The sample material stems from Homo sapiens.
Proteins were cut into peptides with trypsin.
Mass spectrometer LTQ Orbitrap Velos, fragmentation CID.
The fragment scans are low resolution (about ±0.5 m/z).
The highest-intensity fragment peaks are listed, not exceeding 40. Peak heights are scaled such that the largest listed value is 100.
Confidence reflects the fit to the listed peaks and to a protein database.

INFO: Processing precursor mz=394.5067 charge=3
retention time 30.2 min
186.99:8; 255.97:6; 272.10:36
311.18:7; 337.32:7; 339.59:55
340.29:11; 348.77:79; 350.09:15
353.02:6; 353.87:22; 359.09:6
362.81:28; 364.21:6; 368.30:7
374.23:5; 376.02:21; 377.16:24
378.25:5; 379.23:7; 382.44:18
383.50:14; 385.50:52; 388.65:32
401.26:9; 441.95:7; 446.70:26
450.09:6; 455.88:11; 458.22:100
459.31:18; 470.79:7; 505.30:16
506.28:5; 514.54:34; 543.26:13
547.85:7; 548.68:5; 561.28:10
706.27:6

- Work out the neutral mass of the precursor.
  1180.498 Da [(m/z − 1.00728) × 3].

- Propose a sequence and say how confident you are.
  EHM(+15.99)FYGEPR 0.95

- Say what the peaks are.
  y2 at 272.10 | y5(2+) at 311.18 | b5-18(2+) at 353.87 | b5(2+) at 362.81 | b6-18(2+) at 382.44 | prec-18(3+) at 388.65 | y3 at 401.26 | b7-18(2+) at 446.70 | b7(2+) at 455.88 | y4 or y7(2+) at 458.22 | b4-18 at 543.26 | b4 at 561.28 | b5-18 at 706.27

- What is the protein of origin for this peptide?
  Melanoma-associated antigen 9 (MAGEA9, P43362), residues 234 to 242.